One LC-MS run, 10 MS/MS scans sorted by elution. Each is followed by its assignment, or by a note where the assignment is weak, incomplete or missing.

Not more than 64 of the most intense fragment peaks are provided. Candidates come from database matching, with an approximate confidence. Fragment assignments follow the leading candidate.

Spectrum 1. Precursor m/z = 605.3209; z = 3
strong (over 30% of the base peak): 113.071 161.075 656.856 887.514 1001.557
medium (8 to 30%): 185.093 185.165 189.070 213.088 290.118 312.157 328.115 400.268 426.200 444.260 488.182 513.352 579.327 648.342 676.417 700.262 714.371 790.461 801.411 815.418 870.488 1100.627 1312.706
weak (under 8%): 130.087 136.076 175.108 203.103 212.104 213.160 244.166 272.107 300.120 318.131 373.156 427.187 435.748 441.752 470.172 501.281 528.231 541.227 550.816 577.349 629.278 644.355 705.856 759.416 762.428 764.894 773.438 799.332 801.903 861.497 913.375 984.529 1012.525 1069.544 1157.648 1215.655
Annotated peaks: a2+ = 185.165; y10++ = 579.327; y10+ = 1157.648; y6+ = 762.428; b2+ = 213.160; y1-NH3+ = 130.087; y7+ = 861.497
Likeliest peptide: IVEEGEPAQVFSRPQK (prob. 90%)

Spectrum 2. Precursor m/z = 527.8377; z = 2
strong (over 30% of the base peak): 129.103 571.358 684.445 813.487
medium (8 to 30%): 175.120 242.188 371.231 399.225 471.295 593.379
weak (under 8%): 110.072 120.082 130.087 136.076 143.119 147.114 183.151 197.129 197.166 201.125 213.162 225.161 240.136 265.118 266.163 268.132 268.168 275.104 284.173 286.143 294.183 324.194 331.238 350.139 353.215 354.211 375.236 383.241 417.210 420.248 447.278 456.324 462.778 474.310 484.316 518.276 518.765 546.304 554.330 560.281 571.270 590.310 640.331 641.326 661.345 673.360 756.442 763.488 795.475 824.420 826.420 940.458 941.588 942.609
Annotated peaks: y7+ = 813.487; y5+ = 571.358; y6+ = 684.445; y8++ = 471.295; b3+ = 371.231; b2+ = 242.188; y1+ = 175.120; b4+ = 484.316; y7-H2O+ = 795.475; b2-NH3+ = 225.161; int(SL) = 201.125; y8+ = 941.588; y5-NH3+ = 554.330; a4+ = 456.324; y3+ = 375.236; y8-NH3++ = 462.778; y4+ = 474.310; int(PV) = 197.129
Likeliest peptide: LKELPVSLR (prob. 99%)

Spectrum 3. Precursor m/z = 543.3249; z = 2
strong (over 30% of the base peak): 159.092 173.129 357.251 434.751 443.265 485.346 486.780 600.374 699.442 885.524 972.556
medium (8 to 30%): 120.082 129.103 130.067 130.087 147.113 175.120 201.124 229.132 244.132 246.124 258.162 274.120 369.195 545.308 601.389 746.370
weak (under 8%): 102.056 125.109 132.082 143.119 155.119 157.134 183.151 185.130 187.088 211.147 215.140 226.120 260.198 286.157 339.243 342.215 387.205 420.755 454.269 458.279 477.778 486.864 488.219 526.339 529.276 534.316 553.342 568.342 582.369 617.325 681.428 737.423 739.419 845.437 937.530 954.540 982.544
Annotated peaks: y6+ = 699.442; W immonium = 159.092; y7+ = 885.524; y5+ = 600.374; y8+ = 972.556; y8++ = 486.780; y7++ = 443.265; y3+ = 357.251; y4+ = 485.346; a2+ = 173.129; y7-NH3++ = 434.751; int(SW) = 274.120; y1-H2O+ = 129.103; y1+ = 147.113; b2+ = 201.124; b3-H2O+ = 369.195; int(SW-CO) = 246.124; int(WV-CO) = 258.162; int(DK) = 244.132; y1-NH3+ = 130.087; b3+ = 387.205; y3-H2O+ = 339.243; int(DKPL) = 454.269; int(WVDK) = 529.276; y8-H2O++ = 477.778; y6-H2O+ = 681.428; int(WV) = 286.157; int(SWVD) = 488.219; int(PL-CO) = 183.151; y2+ = 260.198; prec-H2O++ = 534.316; y8-H2O+ = 954.540; int(PL) = 211.147; y5-H2O+ = 582.369
Likeliest peptide: LSWVDKPLK (prob. 99%)

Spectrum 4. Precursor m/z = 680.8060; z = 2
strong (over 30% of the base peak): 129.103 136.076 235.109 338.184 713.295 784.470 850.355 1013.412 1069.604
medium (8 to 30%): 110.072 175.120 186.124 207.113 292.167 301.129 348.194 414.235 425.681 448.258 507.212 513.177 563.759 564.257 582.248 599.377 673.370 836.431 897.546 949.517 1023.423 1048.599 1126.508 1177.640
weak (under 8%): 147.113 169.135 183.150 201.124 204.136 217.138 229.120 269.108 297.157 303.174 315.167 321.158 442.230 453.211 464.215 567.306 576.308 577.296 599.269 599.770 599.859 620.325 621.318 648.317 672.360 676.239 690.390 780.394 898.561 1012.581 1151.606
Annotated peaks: y2+ = 338.184; y6+ = 850.355; b2+ = 235.109; y7+ = 1013.412; y5+ = 713.295; Y immonium = 136.076; y6++ = 425.681; y7++ = 507.212; a2+ = 207.113; H immonium = 110.072; b8+ = 1023.423; b3+ = 348.194; y1+ = 175.120; y8+ = 1126.508; int(HMED) = 513.177; y8++ isotope = 564.257; int(YH) = 301.129; y4+ = 582.248; y8++ = 563.759; b5+ = 648.317; y9++ isotope = 599.770; y9++ = 599.269; y3+ = 453.211; a5+ = 620.325; y2-NH3+ = 321.158; int(HM) = 269.108
Likeliest peptide: YAIYHMEDYR (prob. 99%)

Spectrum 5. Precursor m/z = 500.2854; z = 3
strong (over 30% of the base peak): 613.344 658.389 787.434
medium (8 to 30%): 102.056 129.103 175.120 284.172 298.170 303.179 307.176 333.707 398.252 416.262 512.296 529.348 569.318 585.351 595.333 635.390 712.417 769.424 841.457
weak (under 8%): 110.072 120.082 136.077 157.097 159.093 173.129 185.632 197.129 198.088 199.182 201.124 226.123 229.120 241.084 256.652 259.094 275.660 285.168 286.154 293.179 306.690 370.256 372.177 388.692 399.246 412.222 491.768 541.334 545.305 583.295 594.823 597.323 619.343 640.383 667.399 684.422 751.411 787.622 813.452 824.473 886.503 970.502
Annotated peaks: y6+ = 787.434; b6+ = 613.344; y5+ = 658.389; b5+ = 512.296; b6-H2O+ = 595.333; y4+ = 529.348; y3+ = 416.262; y2+ = 303.179; b4+ = 398.252; b7+ = 712.417; y6-H2O+ = 769.424; a6+ = 585.351; y1+ = 175.120; b6-H2O++ = 298.170; E immonium = 102.056; b6++ = 307.176; b8+ = 841.457; a7+ = 684.422; b9+ = 970.502; int(TV) = 201.124; y7+ = 886.503; y2-NH3+ = 286.154; int(EE) = 259.094; int(VE) = 229.120; y5-H2O+ = 640.383; int(EEL) = 372.177; a4+ = 370.256; b3+ = 285.168; int(TV-CO) = 173.129; b5++ = 256.652; int(EE-H2O) = 241.084; b8-H2O++ = 412.222
Likeliest peptide: RAGINTVEELIQR (prob. 99%)

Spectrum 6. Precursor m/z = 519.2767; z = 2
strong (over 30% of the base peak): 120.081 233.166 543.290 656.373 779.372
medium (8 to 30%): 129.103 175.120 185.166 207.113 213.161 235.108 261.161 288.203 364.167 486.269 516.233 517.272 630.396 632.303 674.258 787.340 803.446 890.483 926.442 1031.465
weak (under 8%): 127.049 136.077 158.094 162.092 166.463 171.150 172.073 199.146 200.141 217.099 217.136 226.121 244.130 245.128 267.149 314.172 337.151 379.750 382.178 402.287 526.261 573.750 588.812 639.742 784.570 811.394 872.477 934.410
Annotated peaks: F immonium = 120.081; y5+ = 543.290; y6+ = 656.373; y7+ = 803.446; y1+ = 175.120; a2+ = 207.113; y8+ = 890.483; y4+ = 486.269; b3-H2O+ = 364.167; b2+ = 235.108; b3+ = 382.178; b2-H2O+ = 217.099; y5-NH3+ = 526.261; y1-NH3+ = 158.094
Likeliest peptide: FSFLGPVDR (prob. 99%)
Apparently also in the isolation window: LFFDNDLR, charge 2, m/z 520.27; its peaks: b2+ = 261.161; y2+ = 288.203; y4+ = 517.272; y5+ = 632.303; y6+ = 779.372; y7+ = 926.442

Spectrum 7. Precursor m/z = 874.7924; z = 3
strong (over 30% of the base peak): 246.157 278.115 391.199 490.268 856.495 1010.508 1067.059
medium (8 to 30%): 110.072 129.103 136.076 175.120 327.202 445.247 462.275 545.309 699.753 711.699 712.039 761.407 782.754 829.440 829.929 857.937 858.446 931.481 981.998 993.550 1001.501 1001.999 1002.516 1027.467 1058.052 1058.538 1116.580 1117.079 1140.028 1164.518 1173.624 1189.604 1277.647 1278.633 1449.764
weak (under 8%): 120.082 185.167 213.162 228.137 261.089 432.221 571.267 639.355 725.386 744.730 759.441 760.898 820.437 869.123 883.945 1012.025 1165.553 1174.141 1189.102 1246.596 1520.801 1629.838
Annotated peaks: y8+ = 856.495; y2+ = 246.157; b3+ = 391.199; b2+ = 278.115; y20++ = 1010.508; y21++ = 1067.059; b4+ = 490.268; H immonium = 110.072; y17++ isotope = 858.446; y22++ isotope = 1117.079; Y immonium = 136.076; y17++ = 857.937; y20-NH3++ = 1001.999; y22++ = 1116.580; y21-NH3++ = 1058.538; y18++ = 931.481; b23++ isotope = 1189.604; y9+ = 993.550; y19++ = 981.998; y16++ = 829.440; y1+ = 175.120; y20-H2O++ = 1001.501; b11+ = 1173.624; int(NLV) = 327.202; a4+ = 462.275; y21-H2O++ = 1058.052; y5+ = 545.309; y14+ = 1449.764; y12++ = 639.355; y15++ = 760.898; y7+ = 759.441; b16+ = 1629.838; int(NL) = 228.137; b23++ = 1189.102; y15+ = 1520.801; y14++ = 725.386; y16-H2O++ = 820.437; y22+++ = 744.730; y4+ = 432.221; prec-NH3+++ = 869.123; int(LV) = 213.162; b17++ = 883.945; int(LV-CO) = 185.167; F immonium = 120.082; b2-NH3+ = 261.089
Likeliest peptide: YNLVIGTFGHAGDGNLHPTILADAR (prob. 99%)

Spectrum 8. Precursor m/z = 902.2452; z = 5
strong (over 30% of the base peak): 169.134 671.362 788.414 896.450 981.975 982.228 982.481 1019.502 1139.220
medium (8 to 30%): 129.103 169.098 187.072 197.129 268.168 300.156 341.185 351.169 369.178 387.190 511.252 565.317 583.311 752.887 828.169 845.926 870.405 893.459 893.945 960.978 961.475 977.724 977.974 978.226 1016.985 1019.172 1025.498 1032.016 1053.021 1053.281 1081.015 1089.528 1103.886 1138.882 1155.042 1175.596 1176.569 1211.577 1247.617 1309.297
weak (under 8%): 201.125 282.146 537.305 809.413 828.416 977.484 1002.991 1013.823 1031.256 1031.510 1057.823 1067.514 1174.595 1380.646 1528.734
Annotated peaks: y11++ = 671.362; y29+++ isotope = 1139.220; y13++ = 788.414; y15++ = 896.450; y26+++ isotope = 1019.502; y16++ isotope = 961.475; y17++ = 1025.498; y12++ = 752.887; b4-H2O+ = 369.178; y14++ = 845.926; y9++ = 565.317; y16++ = 960.978; b3+ = 300.156; y29+++ = 1138.882; b2+ = 187.072; y26+++ = 1019.172; int(PAVNE) = 511.252; y18++ = 1089.528; y19++ = 1155.042; b4+ = 387.190; y18-NH3++ = 1081.015; b6+ = 583.311; y20++ = 1211.577; int(VPA) = 268.168; y17-NH3++ = 1016.985; b3-H2O+ = 282.146
Likeliest peptide: EGLSPVPAVNEPFDPAKHEAIMQEETDAYPDNTVIEELRR (prob. 90%)

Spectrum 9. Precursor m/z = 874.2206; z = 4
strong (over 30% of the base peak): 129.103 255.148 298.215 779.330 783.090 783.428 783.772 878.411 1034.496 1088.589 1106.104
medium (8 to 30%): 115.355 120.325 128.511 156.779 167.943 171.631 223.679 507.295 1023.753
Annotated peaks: y9+ = 1034.496; b24+++ isotope = 783.428; y7+ = 878.411; b24+++ = 783.090; b22++ = 1088.589; y6+ = 779.330
Likeliest peptide: KVNGESLDPVALVEKLNALGGANGIGVVDM[+15.9949]VENR (prob. 60%)

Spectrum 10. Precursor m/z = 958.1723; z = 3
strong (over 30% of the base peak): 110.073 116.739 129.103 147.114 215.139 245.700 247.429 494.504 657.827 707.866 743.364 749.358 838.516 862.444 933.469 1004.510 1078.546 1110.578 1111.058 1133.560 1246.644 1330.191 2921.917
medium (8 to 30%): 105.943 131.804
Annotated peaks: y9+ = 1004.510; y10+ = 1133.560; y11+ = 1246.644; y7+ = 862.444; y1-H2O+ = 129.103; y8+ = 933.469; y1+ = 147.114; y20-NH3++ = 1078.546; b14++ = 707.866; y6+ = 749.358; b2+ = 215.139
Likeliest peptide: ITPSTSLADAKDVDLVIEAAIENMEVK (prob. 90%)

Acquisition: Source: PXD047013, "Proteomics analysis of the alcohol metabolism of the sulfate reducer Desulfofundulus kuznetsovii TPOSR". The specimen is from Desulfofundulus sp. TPOSR. Sample conditions: strain: TPOSR (DSM 110707); genome: GCF_011393055.1; material: cells; treatment: lactate (20 mM) as electron donor; time: mid-exponential phase. Peptides were generated by digestion with trypsin. The peptide ions were fragmented by HCD; the mass spectrometer was Orbitrap Exploris 480.